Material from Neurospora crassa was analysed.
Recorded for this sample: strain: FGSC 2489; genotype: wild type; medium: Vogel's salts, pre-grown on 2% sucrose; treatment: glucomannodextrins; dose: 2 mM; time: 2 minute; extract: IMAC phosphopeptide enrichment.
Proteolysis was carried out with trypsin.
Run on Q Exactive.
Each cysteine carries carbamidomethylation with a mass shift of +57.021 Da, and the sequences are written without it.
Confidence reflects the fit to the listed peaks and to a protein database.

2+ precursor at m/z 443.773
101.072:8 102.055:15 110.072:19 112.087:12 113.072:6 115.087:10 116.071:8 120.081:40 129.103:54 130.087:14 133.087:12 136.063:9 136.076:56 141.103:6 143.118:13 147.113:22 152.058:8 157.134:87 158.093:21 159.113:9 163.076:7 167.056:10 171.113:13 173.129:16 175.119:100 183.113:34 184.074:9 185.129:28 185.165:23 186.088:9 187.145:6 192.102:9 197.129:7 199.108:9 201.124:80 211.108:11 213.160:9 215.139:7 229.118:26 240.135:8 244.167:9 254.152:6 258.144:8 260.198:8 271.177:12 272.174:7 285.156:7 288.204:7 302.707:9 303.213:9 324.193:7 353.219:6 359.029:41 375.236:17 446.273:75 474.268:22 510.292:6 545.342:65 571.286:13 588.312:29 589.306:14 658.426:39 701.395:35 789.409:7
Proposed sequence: EVIVASLR - 0.99
Modified residues: none; Backbone bonds with an ion: 6 of 7; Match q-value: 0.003; Protein match: Pentafunctional AROM polypeptide (aro-1, Q8X071); Position in protein: 1487-1494; Protein's organism: Neurospora crassa
Marked peaks: 175.119 (y1) | 288.204 (y2) | 375.236 (y3) | 446.273 (y4) | 545.342 (y5) | 658.426 (y6) | 229.118 (b2) | 158.093 (y1-NH3) | 271.177 (y2-NH3) | 211.108 (b2-H2O) | 324.193 (b3-H2O) | 102.055 (a1) | 201.124 (a2) | 240.135 (internal VAS-H2O) | 258.144 (internal VAS) | 112.087 (immonium R-NH3)